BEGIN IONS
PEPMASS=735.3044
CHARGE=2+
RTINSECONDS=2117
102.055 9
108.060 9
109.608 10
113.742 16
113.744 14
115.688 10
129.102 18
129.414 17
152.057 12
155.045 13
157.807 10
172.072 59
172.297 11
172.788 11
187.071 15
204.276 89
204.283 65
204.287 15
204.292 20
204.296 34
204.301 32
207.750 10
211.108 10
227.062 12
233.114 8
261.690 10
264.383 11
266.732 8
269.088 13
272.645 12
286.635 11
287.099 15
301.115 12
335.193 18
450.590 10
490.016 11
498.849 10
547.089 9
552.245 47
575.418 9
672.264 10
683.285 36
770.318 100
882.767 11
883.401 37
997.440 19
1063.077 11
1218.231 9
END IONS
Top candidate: NGDGENLSMGC(cam)STK
Confidence: very high
Calculated mass: 1468.5922 Da; Intensity explained: 41%; Backbone bonds with an ion: 8 of 13; Measured neutral mass: 1468.594 Da; Stretches of unproven order: N1-G2, G4-E5, G10-C11, S12-K14
Peaks accounted for: {"770.318": "y7", "172.072": "b2", "552.245": "y5", "883.401": "y8", "683.285": "y6", "997.440": "y9", "129.102": "y1-H2O", "335.193": "y3", "287.099": "b3", "155.045": "b2-NH3", "269.088": "b3-H2O", "301.115": "int. GEN", "102.055": "E immonium"}

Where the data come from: Proteolytic enzyme: trypsin. Acquisition was done on Q Exactive.